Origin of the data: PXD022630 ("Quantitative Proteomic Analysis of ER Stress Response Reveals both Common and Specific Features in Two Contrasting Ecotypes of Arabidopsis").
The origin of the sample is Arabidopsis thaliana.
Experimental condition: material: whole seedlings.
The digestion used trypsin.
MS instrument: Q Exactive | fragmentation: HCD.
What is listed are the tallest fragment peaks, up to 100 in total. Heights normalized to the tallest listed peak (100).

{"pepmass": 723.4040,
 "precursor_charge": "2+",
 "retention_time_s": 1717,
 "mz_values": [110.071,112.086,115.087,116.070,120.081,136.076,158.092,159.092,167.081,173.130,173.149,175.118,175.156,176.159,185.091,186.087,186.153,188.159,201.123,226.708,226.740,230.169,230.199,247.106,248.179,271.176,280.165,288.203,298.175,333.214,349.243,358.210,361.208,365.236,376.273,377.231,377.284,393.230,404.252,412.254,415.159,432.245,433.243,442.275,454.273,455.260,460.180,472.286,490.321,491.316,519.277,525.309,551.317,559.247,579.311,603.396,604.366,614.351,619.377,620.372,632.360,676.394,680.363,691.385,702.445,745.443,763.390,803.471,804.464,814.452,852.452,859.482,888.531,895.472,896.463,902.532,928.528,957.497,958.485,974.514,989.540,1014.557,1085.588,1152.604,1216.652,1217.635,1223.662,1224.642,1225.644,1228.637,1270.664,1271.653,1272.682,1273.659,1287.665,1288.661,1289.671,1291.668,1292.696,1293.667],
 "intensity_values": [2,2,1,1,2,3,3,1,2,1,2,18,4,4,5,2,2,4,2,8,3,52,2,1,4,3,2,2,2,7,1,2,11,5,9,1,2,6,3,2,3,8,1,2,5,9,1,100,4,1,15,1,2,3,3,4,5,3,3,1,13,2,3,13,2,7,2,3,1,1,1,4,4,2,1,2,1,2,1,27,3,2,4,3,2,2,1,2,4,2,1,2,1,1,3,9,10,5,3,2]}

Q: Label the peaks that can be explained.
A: 175.118 (y1) | 288.203 (y2) | 472.286 (y4) | 1014.557 (y9) | 1085.588 (y10) | 361.208 (b1) | 432.245 (b2) | 519.277 (b3) | 632.360 (b4) | 745.443 (b5) | 859.482 (b6) | 974.514 (b7) | 158.092 (y1-NH3) | 271.176 (y2-NH3) | 358.210 (y3-NH3) | 454.273 (y4-H2O) | 455.260 (y4-NH3) | 614.351 (b4-H2O) | 333.214 (a1) | 404.252 (a2) | 604.366 (a4) | 167.081 (internal PS-H2O) | 173.130 (internal SI-CO) | 185.091 (internal PS) | 201.123 (internal SI) | 280.165 (internal PSI-H2O) | 298.175 (internal PSI) | 112.086 (immonium R-NH3) | 230.169 (intact tag) | 433.243 (b2 isotope)

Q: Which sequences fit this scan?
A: (+229.16)-MASILNDPSIR
Chance of being right: 90%
Close rivals: nothing close

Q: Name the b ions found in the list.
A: b1, b2, b3, b4, b5, b6 and b7.

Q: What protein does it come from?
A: Ankyrin repeat domain-containing protein 2A (AKR2A, Q9SAR5), residues 52 to 62; it is shared, with other genes numbering 2.